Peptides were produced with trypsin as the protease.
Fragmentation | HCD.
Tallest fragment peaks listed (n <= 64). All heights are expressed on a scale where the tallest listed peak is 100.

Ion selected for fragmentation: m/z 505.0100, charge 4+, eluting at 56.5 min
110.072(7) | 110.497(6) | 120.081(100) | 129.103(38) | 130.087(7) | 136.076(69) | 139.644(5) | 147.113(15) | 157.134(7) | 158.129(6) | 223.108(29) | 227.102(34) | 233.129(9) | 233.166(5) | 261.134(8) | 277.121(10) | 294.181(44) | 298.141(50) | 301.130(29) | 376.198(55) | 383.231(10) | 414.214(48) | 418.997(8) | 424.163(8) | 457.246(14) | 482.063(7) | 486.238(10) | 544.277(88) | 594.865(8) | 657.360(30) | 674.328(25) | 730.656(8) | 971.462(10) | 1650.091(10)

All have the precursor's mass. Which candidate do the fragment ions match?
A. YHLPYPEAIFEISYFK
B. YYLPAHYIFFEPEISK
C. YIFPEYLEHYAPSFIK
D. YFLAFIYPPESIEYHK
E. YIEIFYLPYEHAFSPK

Which one? A, YHLPYPEAIFEISYFK. b and y ion matches: 10 for A, 1 for B, 1 for C, 1 for D and 1 for E.

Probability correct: 99%
Matched peaks: [(110.07, "immonium H"), (120.08, "immonium F"), (129.10, "y(1)-18"), (130.09, "y(1)-17"), (136.08, "immonium Y"), (147.11, "y(1)"), (227.10, "internal-PE"), (277.12, "internal-FE"), (294.18, "y(2)"), (298.14, "internal-PEA"), (301.13, "b(2)"), (414.21, "b(3)"), (457.25, "y(3)"), (486.24, "b(8)^2"), (544.28, "y(4)"), (657.36, "y(5)"), (674.33, "b(5)"), (971.46, "b(8)")]